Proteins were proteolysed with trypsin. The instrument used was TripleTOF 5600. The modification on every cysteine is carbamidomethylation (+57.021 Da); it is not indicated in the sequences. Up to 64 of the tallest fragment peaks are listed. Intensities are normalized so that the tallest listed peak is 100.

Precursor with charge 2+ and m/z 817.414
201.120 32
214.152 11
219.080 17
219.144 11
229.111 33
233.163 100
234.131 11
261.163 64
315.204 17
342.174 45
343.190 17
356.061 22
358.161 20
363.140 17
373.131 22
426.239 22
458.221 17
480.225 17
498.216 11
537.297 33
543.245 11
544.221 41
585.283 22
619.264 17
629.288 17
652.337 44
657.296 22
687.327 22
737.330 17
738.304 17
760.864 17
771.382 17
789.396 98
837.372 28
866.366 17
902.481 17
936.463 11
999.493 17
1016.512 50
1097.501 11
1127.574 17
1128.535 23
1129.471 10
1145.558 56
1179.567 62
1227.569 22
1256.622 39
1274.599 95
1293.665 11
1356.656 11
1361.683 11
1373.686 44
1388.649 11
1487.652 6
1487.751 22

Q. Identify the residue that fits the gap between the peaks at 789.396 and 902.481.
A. Gap 113.085: leucine or isoleucine (L/I), residue mass 113.084.

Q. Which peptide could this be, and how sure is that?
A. LFVEENIHDQYVK, almost certain

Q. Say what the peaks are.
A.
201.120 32 [?]
214.152 11 [?]
219.080 17 [?]
219.144 11 [?]
229.111 33 [?]
233.163 100 [a2]
234.131 11 [?]
261.163 64 [b2]
315.204 17 [?]
342.174 45 [?]
343.190 17 [?]
356.061 22 [?]
358.161 20 [int(VEE)]
363.140 17 [?]
373.131 22 [?]
426.239 22 [?]
458.221 17 [?]
480.225 17 [?]
498.216 11 [?]
537.297 33 [y4]
543.245 11 [?]
544.221 41 [?]
585.283 22 [?]
619.264 17 [?]
629.288 17 [y10-NH3++]
652.337 44 [y5]
657.296 22 [?]
687.327 22 [y11++]
737.330 17 [?]
738.304 17 [?]
760.864 17 [y12++]
771.382 17 [y6-H2O]
789.396 98 [y6]
837.372 28 [?]
866.366 17 [?]
902.481 17 [y7]
936.463 11 [?]
999.493 17 [y8-NH3]
1016.512 50 [y8]
1097.501 11 [?]
1127.574 17 [?]
1128.535 23 [y9-NH3]
1129.471 10 [?]
1145.558 56 [y9]
1179.567 62 [?]
1227.569 22 [?]
1256.622 39 [?]
1274.599 95 [y10]
1293.665 11 [?]
1356.656 11 [y11-NH3]
1361.683 11 [?]
1373.686 44 [y11]
1388.649 11 [b11]
1487.652 6 [?]
1487.751 22 [?]

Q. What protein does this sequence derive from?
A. 10-formyltetrahydrofolate dehydrogenase (ALDH1L1, A0A8C7PB07), residues 727 to 739; the same sequence is also encoded elsewhere (other genes: 1).

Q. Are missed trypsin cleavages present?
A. No missed cleavages.